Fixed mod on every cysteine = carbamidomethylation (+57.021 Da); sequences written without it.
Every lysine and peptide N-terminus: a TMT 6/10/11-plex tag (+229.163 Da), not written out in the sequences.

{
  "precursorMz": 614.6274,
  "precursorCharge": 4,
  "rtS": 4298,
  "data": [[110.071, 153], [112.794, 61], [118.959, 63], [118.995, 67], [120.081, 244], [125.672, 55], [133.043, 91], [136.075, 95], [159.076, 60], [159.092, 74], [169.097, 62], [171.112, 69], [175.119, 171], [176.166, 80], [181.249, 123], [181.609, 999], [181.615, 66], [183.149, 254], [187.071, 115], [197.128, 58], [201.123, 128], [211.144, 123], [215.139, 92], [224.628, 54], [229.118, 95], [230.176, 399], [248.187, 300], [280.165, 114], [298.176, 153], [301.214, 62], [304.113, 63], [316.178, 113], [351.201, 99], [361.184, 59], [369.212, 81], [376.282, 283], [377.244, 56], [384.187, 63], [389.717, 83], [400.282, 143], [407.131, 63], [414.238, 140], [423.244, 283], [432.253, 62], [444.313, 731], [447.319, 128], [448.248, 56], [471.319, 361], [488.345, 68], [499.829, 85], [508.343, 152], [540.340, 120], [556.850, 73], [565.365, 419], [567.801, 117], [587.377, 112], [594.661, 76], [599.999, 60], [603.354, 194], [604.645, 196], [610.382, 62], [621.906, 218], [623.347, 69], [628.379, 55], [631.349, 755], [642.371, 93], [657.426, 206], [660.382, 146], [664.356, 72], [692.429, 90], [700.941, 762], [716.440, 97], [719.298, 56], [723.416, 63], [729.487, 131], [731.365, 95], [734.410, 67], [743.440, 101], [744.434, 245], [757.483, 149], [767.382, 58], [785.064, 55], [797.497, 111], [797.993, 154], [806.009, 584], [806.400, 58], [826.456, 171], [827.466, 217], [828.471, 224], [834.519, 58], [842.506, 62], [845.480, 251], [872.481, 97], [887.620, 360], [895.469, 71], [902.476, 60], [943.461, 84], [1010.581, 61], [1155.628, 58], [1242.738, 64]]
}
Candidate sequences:
* GLACITPISALNQPGKK [99%]
PTMs: only the fixed ones | Chemical formula: C101[13C]12H194N25[15N]3O29S | Monoisotopic mass: 2454.4601 Da | Error: +8.3 ppm | Intensity explained: 46% | Bond coverage: 13 of 16 | Protein's organism: Escherichia coli | Precursor neutral mass: 2454.480 Da | Cleavage: one end was not made by the enzyme | Order taken from the database: G1-L2, P14-K16
Assigned peaks: y9²⁺ at 700.94, b4 at 631.35, y4²⁺ at 444.31, y11²⁺ at 806.01, y6²⁺ at 565.37, b3 at 471.32, y4 at 887.62, y1 at 376.28, b6 at 845.48, b5 at 744.43, b6-H2O+i at 828.47, y7²⁺ at 621.91, b6-H2O at 827.47, y8²⁺ at 657.43, a4 at 603.35, y11-NH3²⁺+i at 797.99, y5²⁺ at 508.34, y10²⁺ at 757.48, b2 at 400.28, y11-NH3²⁺ at 797.50, a5 at 716.44, imm. C(cam) at 133.04, y9-NH3²⁺ at 692.43, y5-NH3²⁺ at 499.83, y6-NH3²⁺ at 556.85, internal-SA at 159.08, y6³⁺ at 377.24

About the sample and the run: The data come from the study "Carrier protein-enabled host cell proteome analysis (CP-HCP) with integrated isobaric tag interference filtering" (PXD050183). The sample material stems from Escherichia coli. Recorded for this sample: strain: DH5-alpha; material: cell lysate digest; medium: LB broth. The protein sample was treated with trypsin for digestion. The peptide ions were fragmented by HCD; the mass spectrometer was Orbitrap Fusion.